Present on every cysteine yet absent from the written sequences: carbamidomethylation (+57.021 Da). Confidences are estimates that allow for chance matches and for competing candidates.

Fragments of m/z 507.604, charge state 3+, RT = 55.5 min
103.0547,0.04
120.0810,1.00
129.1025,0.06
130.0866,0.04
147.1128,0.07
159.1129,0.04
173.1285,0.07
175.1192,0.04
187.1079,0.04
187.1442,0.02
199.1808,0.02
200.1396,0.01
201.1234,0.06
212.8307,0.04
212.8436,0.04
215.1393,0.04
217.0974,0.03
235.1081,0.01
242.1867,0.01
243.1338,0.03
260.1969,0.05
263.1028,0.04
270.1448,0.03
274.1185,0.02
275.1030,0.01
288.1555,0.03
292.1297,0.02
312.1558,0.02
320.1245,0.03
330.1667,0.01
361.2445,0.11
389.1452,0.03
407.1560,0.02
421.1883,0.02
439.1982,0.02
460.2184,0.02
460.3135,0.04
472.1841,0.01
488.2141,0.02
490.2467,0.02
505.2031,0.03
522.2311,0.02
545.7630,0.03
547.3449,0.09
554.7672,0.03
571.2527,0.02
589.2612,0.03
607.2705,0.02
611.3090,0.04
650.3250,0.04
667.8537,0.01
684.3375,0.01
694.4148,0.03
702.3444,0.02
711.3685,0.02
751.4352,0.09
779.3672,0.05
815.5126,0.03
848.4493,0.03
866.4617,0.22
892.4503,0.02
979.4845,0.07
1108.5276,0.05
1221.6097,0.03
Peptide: VSILESLEKW[Dioxidation]ER
Estimated probability: 90%
Alternative assignments: none found
Molecular formula: C67H109N17O23; Monoisotopic mass: 1519.7882 Da; Bond coverage: 10 of 11; Observed mass: 1519.790 Da; Order not shown by the fragments: W10-E11
Explained peaks: 159.1129 = a2, 175.1192 = y1, 187.1079 = b2, 490.2467 = y7^2, 505.2031 = y3-NH3, 522.2311 = y3, 545.7630 = y8-H2O^2, 554.7672 = y8^2, 611.3090 = y9^2, 650.3250 = y4, 667.8537 = y10^2, 711.3685 = y11^2, 779.3672 = y5, 892.4503 = y6, 979.4845 = y7, 1108.5276 = y8, 1221.6097 = y9

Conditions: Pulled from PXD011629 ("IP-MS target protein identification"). Monoclonal antibodies were used to immunoprecipitate their target proteins from cell culture extracts, maize or zebrafish tissue lysates. The specific bands, identified by comparison with a negative antibody control on SDS-PAGE and Western blot, were excised and analysed by LC-MS/MS to identify the antigen. Antibody cross-linked to CNBr-activated Sepharose 4B, pull-down from membrane or nuclear extracts; target band excised from Coomassie-stained SDS-PAGE, in-gel digested; LC-MS/MS on Q Exactive or LTQ Orbitrap Velos. Sample details: material: SDS-PAGE gel band of immunoprecipitate; treatment: immunoprecipitation with monoclonal antibody; extract: antibody pull-down, in-gel digest. Protease for the digest: trypsin. Spectra were acquired by HCD fragmentation.